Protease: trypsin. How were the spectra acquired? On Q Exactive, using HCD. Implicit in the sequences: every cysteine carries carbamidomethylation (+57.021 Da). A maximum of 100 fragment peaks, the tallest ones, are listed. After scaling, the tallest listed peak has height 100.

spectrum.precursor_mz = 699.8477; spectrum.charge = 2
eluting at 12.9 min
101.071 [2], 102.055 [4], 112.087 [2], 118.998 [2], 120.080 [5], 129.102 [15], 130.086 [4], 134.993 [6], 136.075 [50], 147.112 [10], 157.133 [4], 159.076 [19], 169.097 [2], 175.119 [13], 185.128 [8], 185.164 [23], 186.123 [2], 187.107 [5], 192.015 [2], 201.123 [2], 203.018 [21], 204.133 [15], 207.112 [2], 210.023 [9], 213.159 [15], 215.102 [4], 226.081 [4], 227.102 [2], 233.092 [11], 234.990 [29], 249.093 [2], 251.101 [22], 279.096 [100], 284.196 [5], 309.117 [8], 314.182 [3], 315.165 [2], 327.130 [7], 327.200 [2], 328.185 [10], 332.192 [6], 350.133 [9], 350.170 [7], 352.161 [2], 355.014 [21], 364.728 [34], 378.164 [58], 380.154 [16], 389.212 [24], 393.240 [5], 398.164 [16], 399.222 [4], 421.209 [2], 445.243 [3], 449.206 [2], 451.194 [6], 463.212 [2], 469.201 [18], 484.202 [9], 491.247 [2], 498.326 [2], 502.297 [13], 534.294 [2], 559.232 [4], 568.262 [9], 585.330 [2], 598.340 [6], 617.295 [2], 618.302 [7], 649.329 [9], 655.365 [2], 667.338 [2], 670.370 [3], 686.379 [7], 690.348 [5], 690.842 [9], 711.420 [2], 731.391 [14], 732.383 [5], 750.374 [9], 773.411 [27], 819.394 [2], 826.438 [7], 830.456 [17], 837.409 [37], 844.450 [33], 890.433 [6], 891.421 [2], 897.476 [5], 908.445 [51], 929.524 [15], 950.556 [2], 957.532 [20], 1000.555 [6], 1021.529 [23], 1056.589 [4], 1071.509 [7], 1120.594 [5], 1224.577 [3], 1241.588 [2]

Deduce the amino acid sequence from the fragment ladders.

From precursor m/z 699.8477 and charge 2+, the neutral mass comes to 1397.681 Da.

From a start of water plus a proton (19.018), the y ions read from the C-terminal end:
y1 147.112: +128.094 = K
y2 204.133: +57.021 = G
y3 332.192: +128.059 = Q
y4 389.212: +57.020 = G
y5 502.297: +113.085 = L/I
y6 649.329: +147.032 = M(+15.99)
y8 837.409: +188.080 = perhaps G + M, or S + T (order unknown)
y9 908.445: +71.036 = A
y10 1021.529: +113.084 = L/I
y11 1120.594: +99.065 = V
Final y -> MH+: 278.09 = perhaps D + Y, or F + M, or M + M(+15.99) (order unknown)

b series | from N-terminus | start H+ (1.007):
b2 279.096: +278.089 = perhaps D + Y, or M + M(+15.99) (order unknown)
b3 378.164: +99.068 = V
b4 491.247: +113.083 = L/I

Combined: {278.089}VLA{188.080}M[Oxidation]LGQGK. These steps give only the mass of each gap. L = Leu or Ile.

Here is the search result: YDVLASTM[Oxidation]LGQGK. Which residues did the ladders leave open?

Gap 278.089 -> YD (278.090)
Gap 188.080 -> ST (188.080)
Its calculated mass is 1397.686 Da, and the precursor gives 1397.681.

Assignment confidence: 0.99
Fragment assignments:
mz,ion
101.071,Q immonium
129.102,y1-H2O
130.086,y1-NH3
136.075,Y immonium
147.112,y1
157.133,internal LA-CO
159.076,internal AS
185.128,internal LA
185.164,internal VL-CO
186.123,y2-H2O
187.107,y2-NH3
204.133,y2
213.159,internal VL
215.102,internal DV
251.101,a2
279.096,b2
284.196,internal VLA
314.182,y3-H2O
315.165,y3-NH3
328.185,internal DVL
332.192,y3
350.170,a3
378.164,b3
389.212,y4
399.222,internal DVLA
449.206,internal STM[Oxidation]L
491.247,b4
502.297,y5
585.330,y6-CH4SO
649.329,y6
686.379,y7-CH4SO
690.842,p-H2O(2+)
773.411,y8-CH4SO
819.394,y8-H2O
837.409,y8
844.450,y9-CH4SO
890.433,y9-H2O
891.421,y9-NH3
908.445,y9
957.532,y10-CH4SO
1021.529,y10
1120.594,y11